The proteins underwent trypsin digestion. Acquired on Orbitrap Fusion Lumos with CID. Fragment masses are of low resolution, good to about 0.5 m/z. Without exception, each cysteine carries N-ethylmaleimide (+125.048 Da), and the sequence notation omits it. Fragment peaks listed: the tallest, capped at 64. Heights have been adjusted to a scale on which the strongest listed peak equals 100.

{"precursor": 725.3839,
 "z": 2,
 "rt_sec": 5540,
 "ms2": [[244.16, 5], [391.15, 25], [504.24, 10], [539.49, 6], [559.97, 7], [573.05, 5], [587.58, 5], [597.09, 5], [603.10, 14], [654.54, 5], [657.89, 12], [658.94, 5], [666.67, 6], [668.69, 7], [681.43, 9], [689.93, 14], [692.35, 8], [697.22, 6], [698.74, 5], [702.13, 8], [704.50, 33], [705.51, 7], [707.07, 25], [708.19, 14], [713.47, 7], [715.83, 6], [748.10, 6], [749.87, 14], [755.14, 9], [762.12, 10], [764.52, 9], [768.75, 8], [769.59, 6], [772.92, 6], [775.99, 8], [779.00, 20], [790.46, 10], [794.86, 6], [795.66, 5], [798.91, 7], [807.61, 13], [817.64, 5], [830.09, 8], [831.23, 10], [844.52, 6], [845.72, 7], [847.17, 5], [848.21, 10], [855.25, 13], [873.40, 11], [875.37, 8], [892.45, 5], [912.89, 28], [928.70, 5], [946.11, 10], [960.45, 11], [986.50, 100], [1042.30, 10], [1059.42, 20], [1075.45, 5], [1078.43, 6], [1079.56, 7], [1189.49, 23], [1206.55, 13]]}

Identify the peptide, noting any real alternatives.
- LFNDEEVVIFPK, 99%

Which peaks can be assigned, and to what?
y2 (244.16); y3 (391.15); y4 (504.24); y11^2 (668.69); b6 (748.10); b7 (847.17); y8 (960.45); b9 (1059.42); y9 (1075.45); y10 (1189.49); b10 (1206.55)

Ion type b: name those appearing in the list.
b6, b7, b9 and b10.

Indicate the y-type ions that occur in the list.
y2, y3, y4, y8, y9, y10 and y11.

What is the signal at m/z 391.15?
m/z 391.15 represents y3, namely the last 3 residues (FPK), charge 1+.